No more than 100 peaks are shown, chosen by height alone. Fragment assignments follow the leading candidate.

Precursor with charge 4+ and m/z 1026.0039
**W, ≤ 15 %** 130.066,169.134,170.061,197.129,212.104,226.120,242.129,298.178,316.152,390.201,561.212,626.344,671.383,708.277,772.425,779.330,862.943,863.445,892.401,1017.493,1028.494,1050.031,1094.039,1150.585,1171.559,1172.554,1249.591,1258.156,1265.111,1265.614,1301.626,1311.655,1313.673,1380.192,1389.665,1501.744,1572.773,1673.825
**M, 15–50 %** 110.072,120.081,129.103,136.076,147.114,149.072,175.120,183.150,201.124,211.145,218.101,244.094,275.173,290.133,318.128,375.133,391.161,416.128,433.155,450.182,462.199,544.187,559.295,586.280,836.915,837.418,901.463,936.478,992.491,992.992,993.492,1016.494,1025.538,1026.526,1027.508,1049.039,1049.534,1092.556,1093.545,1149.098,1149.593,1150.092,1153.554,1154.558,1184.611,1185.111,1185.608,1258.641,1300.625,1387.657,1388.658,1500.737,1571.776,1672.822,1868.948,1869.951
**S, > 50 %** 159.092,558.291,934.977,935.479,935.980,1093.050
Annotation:
110.072  imm. H
120.081  imm. F
136.076  imm. Y
175.120  y(1)
212.104  b(2)
626.344  y(6)
862.943  y(16)^2
863.445  y(16)^2+i
1249.591  b(11)
1265.111  y(24)^2
1265.614  y(24)^2+i
Likeliest peptide: NPAYPDTLYVDPLIGPDTVSTM(+15.99)PDQALQAFIDHGSVAR
Conf.: good, 90%
Mods: oxidation on M22 | Molecular formula: C182H278N46O60S | Error: +0.7 ppm | Bond coverage: 6 of 37 | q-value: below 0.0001 | Precursor neutral mass: 4099.986 Da | Residues whose order the peaks leave open: N1-P2, A3-D11, P12-I14, G15-M22, P23-D32, H33-A37
Probable second peptide in the scan: WMDQFALSLDPVTALSFHDETLPADGAK/3 at m/z 1025.83, with y(1) 147.114, y(3) 275.173, b(2) 318.128, y(4) 390.201, b(3) 433.155, y(6) 558.291, b(4) 561.212, y(8) 772.425, b(7) 892.401, y(9) 901.463, y(10) 1016.494, y(11) 1153.554, y(12) 1300.625, y(13) 1387.657, y(14) 1500.737, y(15) 1571.776, y(16) 1672.822, y(18) 1868.948

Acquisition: For digestion, trypsin was used. Which fragmentation method? HCD.